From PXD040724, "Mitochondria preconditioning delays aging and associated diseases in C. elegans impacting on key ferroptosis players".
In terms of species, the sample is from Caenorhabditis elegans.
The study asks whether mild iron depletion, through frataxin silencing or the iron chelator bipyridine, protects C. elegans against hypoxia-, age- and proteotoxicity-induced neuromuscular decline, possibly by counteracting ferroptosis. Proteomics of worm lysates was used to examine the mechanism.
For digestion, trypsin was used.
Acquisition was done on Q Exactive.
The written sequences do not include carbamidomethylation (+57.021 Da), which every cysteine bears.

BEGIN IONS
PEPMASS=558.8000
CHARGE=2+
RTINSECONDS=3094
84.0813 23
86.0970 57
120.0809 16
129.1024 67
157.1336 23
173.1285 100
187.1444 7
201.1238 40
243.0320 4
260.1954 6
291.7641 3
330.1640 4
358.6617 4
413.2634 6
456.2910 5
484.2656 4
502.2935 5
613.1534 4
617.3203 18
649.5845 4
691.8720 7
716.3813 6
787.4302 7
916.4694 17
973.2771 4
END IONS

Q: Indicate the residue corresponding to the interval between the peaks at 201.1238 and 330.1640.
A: The observed gap, 129.0402, agrees with the residue mass of glutamate (E), 129.0426.

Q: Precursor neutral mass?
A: From (m/z − 1.00728) × 2 we get 1115.585 Da.

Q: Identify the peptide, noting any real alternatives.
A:
#1 SIEAVDGNLAK (0.98)

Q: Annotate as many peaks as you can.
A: 84.0813 = imm K-NH3; 86.0970 = imm L/I; 129.1024 = y1-H2O; 173.1285 = a2; 201.1238 = b2; 330.1640 = b3; 502.2935 = y5; 617.3203 = y6; 716.3813 = y7; 787.4302 = y8; 916.4694 = y9

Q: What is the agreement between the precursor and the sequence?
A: Computed m/z 558.7984, giving +2.9 ppm error.

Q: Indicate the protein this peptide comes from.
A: Myosin-1 (myo-1, P02567), residues 960 to 970.

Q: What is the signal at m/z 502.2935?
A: That's y5 at m/z 502.2935, in other words the last 5 residues (GNLAK), charge 1+.

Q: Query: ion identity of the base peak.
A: The peak at m/z 173.1285 is assigned to a2, which represents the first 2 residues (SI), charge 1+, minus CO.